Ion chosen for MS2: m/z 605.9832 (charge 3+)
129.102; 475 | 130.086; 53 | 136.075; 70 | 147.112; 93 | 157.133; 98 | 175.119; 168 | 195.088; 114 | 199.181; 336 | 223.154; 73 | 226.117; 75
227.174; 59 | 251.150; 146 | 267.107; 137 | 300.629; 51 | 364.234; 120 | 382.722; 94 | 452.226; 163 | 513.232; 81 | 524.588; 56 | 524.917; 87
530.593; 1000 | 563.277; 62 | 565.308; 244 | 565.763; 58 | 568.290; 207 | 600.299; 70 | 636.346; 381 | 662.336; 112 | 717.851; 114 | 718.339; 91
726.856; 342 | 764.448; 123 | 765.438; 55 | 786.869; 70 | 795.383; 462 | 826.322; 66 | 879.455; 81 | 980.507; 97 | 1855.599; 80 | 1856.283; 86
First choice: ILHENTQTDKALYNR, 99%
Modifications: none
Chemical formula: C78H126N24O26
Measured neutral mass: 1814.928 Da
Order not fixed by the main ion series: N5-Q7, Y13-N14
Peak labels:
| m/z | ion |
|---|---|
| 136.075 | imm. Y |
| 175.119 | y1 |
| 199.181 | a2 |
| 223.154 | LH-CO internal |
| 227.174 | b2 |
| 251.150 | LH internal |
| 267.107 | HE internal |
| 364.234 | b3 |
| 382.722 | y6 2+ |
| 452.226 | y3 |
| 530.593 | y13 3+ |
| 565.308 | y4 |
| 568.290 | y14 3+ |
| 600.299 | precursor-NH3 3+ |
| 636.346 | y5 |
| 662.336 | y11 2+ |
| 717.851 | y12-H2O 2+ |
| 718.339 | y12-NH3 2+ |
| 726.856 | y12 2+ |
| 764.448 | y6 |
| 786.869 | y13-NH3 2+ |
| 795.383 | y13 2+ |
| 879.455 | y7 |
| 980.507 | y8 |

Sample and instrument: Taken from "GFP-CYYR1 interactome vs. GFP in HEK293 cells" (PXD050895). The sample analysed here came from Homo sapiens. Experimental condition: strain: HEK293; material: cell lysate; extract: GFP-Trap affinity pull-down. Proteins were cut into peptides with trypsin. Instrument: Q Exactive HF-X, HCD.